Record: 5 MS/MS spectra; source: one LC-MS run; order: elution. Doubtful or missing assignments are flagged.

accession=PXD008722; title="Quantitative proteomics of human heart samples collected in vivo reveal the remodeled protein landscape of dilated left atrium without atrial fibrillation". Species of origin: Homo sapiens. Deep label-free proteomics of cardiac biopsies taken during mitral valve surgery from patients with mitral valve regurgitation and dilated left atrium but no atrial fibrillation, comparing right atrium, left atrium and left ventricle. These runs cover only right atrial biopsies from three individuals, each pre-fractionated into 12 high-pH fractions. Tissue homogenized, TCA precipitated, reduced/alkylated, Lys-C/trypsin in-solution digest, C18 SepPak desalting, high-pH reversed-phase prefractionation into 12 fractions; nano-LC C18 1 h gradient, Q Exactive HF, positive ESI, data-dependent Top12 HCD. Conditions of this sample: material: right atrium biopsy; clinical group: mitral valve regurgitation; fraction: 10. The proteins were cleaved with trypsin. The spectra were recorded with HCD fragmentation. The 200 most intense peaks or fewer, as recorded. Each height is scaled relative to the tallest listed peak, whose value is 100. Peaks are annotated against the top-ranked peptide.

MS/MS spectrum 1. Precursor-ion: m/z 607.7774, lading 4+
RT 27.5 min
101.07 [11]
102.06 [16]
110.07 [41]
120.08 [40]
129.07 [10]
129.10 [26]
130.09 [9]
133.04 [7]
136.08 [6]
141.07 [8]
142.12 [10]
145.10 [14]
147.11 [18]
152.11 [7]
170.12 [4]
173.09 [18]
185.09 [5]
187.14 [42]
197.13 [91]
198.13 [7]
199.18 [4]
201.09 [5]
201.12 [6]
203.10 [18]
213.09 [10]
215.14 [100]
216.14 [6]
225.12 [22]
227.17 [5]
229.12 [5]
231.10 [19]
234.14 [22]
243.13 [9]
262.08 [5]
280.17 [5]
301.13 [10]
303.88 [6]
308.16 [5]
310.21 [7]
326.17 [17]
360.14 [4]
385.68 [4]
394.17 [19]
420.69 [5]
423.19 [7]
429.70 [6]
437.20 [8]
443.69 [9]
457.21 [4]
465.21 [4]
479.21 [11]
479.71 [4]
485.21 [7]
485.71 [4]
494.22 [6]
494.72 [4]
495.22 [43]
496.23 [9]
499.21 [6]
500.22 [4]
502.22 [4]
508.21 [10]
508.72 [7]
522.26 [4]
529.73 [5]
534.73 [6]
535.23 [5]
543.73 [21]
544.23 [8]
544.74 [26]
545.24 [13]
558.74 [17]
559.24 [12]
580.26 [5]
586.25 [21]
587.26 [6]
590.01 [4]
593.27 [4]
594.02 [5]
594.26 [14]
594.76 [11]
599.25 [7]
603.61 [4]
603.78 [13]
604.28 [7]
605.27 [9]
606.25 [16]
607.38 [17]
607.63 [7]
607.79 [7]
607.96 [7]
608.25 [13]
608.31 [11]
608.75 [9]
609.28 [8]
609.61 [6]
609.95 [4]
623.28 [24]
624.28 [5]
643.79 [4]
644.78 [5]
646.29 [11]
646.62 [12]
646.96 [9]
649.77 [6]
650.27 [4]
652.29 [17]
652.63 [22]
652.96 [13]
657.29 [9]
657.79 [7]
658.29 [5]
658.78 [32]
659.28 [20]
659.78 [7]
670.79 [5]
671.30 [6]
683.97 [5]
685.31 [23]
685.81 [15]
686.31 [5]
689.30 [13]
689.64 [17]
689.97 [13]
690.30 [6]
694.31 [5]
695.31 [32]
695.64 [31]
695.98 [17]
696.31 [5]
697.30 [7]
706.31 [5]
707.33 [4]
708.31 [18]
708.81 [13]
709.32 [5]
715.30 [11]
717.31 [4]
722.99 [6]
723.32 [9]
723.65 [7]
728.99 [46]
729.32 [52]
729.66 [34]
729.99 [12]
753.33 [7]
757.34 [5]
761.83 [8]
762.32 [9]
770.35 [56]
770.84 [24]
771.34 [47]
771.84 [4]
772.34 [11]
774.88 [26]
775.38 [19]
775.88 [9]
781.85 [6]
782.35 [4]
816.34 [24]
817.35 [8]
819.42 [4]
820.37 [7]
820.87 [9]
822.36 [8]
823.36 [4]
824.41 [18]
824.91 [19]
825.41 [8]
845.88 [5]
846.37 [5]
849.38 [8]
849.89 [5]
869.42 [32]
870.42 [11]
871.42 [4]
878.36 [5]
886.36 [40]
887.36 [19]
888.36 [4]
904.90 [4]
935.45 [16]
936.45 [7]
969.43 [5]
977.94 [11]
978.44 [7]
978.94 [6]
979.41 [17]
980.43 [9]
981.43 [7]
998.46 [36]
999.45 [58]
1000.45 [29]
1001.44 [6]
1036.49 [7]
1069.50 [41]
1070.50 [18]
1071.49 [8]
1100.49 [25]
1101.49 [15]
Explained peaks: none
Shortlist: no confident match

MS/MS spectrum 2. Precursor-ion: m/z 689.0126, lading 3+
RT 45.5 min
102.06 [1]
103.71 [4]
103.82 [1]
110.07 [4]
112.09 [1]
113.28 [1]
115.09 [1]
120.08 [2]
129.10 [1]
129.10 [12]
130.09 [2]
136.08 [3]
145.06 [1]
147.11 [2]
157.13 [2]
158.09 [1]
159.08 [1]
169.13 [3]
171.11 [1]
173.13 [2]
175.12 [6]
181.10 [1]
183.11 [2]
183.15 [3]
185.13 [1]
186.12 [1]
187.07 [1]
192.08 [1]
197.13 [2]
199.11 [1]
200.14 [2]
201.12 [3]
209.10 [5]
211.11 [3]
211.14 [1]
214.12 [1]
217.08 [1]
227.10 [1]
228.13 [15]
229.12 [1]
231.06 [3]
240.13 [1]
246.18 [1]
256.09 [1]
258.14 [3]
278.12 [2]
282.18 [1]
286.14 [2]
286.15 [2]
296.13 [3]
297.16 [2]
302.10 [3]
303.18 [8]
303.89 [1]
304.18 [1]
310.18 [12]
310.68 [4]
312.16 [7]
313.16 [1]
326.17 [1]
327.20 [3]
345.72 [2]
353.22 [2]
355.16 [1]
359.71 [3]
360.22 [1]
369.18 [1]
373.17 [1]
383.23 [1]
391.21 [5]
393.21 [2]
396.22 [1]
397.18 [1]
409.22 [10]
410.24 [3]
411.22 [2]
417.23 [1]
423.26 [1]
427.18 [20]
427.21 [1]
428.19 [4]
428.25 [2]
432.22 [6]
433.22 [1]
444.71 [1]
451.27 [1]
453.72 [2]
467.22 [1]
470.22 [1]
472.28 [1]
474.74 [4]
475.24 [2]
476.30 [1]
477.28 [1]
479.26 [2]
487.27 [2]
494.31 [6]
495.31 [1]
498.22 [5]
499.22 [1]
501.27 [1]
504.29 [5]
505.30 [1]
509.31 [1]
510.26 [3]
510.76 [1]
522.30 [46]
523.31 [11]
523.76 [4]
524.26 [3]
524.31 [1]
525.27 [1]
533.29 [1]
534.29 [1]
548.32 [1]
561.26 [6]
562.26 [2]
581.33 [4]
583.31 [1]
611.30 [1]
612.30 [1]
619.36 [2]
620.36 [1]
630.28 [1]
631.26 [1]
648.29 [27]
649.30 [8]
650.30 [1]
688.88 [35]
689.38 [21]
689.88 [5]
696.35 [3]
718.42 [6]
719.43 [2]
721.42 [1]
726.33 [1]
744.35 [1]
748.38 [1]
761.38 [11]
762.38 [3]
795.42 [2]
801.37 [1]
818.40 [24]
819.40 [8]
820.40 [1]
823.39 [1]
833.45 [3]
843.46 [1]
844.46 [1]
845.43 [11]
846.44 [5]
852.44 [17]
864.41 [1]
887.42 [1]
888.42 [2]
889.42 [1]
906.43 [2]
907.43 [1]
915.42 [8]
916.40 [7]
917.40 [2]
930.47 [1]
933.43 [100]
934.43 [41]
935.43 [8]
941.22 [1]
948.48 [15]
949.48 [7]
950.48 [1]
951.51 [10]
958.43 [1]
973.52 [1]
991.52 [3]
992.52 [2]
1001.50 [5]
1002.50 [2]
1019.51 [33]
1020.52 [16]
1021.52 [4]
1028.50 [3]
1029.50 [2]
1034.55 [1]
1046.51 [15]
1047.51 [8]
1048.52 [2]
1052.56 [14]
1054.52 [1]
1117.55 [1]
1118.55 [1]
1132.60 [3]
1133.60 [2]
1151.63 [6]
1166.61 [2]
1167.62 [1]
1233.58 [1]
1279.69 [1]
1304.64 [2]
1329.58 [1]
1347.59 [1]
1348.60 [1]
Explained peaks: none
Shortlist: no confident match

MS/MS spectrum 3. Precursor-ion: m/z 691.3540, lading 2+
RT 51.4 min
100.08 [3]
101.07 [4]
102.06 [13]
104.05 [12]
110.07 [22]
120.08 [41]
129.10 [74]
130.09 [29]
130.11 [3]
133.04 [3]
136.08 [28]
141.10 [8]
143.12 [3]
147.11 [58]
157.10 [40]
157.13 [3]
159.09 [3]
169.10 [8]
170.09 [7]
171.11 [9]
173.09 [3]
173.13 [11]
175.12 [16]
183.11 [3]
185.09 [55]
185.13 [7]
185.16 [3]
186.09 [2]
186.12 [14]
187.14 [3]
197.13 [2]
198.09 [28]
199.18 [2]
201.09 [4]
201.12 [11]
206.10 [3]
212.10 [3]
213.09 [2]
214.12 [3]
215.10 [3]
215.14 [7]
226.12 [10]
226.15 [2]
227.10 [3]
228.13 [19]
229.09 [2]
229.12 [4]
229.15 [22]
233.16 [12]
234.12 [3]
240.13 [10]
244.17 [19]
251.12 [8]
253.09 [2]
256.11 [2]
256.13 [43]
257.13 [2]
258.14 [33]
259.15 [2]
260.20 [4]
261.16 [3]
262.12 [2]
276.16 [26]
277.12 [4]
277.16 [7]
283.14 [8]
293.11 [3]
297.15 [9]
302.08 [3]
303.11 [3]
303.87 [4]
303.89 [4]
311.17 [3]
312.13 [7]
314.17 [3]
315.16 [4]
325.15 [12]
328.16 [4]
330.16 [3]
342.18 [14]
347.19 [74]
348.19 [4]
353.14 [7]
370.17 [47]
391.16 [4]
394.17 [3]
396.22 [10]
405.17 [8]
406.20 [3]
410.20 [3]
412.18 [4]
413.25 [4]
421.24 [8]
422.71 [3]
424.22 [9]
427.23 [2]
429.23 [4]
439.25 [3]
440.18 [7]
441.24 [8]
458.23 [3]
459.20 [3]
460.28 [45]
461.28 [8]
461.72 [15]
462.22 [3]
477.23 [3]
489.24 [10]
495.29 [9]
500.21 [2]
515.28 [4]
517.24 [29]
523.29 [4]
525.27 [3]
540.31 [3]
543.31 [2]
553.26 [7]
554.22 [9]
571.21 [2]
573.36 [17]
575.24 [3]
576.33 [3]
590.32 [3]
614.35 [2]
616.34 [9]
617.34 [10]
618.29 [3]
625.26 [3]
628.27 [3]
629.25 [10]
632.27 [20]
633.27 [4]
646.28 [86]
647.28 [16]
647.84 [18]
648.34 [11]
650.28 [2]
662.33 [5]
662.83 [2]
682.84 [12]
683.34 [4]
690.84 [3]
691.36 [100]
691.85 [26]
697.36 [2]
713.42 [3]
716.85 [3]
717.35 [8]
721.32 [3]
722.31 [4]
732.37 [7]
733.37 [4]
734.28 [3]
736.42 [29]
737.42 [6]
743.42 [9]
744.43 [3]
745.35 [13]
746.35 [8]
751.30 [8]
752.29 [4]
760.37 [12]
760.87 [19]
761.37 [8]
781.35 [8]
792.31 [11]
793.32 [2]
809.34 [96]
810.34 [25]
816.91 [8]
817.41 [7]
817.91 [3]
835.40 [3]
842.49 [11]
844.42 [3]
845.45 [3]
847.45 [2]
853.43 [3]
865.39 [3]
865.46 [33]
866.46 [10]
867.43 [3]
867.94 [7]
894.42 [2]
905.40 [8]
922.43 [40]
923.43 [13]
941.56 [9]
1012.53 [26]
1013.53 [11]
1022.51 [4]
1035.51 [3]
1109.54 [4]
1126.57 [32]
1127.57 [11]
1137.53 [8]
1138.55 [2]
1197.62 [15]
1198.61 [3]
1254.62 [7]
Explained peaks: none
Shortlist: no reliable match

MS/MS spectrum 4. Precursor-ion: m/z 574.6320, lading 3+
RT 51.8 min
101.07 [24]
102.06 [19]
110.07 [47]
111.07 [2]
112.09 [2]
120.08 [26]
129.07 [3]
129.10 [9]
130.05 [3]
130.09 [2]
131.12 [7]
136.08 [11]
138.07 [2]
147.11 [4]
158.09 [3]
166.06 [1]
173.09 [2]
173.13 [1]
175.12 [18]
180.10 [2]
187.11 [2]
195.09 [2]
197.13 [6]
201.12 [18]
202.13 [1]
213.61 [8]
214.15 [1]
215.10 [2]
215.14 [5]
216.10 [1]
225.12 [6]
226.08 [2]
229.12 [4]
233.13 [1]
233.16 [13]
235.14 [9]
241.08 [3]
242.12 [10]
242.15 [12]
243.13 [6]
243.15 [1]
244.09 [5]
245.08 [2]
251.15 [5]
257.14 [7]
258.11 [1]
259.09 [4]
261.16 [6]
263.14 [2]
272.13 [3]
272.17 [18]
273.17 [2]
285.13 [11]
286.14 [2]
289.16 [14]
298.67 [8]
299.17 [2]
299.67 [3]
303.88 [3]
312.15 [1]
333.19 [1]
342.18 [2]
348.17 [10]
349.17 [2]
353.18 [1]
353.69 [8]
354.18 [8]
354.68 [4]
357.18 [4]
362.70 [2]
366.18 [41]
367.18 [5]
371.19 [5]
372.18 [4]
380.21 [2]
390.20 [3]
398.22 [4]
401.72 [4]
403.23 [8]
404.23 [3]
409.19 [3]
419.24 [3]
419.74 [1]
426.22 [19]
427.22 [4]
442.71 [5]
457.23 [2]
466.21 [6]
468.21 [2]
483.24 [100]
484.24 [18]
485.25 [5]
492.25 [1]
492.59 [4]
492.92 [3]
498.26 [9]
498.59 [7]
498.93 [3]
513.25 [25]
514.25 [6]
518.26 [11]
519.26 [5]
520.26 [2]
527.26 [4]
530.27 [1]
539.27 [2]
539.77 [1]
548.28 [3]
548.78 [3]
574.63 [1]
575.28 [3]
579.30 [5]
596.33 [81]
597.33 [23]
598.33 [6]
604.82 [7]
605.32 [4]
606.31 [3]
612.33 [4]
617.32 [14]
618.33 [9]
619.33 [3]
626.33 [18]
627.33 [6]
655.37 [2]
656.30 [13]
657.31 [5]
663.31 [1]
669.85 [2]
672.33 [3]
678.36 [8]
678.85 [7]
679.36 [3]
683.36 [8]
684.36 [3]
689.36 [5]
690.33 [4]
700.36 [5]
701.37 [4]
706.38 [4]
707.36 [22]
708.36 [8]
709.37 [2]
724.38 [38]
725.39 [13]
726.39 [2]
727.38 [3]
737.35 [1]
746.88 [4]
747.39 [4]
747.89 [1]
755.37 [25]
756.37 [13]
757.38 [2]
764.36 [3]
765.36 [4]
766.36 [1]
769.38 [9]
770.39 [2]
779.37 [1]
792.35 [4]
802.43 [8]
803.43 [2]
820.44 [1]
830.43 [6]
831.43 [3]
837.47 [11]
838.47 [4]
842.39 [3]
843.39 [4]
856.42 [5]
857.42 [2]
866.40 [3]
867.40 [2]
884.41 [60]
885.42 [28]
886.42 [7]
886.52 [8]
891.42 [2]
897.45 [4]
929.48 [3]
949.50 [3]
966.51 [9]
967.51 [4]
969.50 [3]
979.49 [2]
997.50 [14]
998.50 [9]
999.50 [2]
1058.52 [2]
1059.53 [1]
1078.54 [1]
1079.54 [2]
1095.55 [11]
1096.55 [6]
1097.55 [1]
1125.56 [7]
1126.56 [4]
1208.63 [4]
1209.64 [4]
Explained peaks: none
Shortlist: no confident match

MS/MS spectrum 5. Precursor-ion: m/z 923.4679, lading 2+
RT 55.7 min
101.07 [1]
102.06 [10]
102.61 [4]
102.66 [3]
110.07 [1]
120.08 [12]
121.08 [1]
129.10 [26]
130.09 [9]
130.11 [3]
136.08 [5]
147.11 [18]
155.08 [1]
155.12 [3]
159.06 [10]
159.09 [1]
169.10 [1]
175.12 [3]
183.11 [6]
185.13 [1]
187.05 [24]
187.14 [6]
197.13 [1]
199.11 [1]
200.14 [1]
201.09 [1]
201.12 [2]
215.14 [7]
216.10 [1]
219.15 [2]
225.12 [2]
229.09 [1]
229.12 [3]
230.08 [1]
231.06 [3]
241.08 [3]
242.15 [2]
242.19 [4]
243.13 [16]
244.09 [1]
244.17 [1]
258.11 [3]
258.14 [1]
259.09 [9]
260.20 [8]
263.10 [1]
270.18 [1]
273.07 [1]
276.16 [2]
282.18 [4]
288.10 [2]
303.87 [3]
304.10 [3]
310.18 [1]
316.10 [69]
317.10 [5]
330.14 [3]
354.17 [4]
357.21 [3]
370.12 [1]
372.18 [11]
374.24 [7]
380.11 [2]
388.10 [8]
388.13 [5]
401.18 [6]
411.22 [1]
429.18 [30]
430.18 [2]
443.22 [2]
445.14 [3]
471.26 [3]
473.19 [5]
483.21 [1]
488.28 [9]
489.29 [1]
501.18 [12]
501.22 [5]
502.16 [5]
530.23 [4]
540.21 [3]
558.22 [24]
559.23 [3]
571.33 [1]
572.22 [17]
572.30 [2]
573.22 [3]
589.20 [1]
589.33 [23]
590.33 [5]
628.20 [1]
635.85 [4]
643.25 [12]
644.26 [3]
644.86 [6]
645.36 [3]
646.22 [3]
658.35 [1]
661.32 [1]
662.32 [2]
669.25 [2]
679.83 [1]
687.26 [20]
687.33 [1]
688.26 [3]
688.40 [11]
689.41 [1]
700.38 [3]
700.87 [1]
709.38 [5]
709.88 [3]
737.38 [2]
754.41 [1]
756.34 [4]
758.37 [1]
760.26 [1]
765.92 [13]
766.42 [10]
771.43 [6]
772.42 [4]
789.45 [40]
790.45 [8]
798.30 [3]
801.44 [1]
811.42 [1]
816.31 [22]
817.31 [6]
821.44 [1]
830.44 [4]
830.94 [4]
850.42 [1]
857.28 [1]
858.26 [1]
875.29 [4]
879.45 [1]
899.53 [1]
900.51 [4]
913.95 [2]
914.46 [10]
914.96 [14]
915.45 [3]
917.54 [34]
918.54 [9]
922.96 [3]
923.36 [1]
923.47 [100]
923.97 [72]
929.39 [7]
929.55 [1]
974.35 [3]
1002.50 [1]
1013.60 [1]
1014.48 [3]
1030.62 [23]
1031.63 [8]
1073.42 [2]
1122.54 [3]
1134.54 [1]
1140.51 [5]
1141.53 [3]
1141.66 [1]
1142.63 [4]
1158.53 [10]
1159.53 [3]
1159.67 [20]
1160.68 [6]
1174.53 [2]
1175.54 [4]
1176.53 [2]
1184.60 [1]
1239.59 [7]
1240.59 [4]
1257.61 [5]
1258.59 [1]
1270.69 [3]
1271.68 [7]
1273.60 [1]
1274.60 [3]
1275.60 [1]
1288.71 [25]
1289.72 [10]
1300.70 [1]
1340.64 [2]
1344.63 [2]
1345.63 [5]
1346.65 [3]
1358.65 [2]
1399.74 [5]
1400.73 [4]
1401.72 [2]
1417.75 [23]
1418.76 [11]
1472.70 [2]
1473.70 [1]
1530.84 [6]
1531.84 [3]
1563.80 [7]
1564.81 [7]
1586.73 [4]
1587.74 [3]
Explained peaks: none
Shortlist: unidentified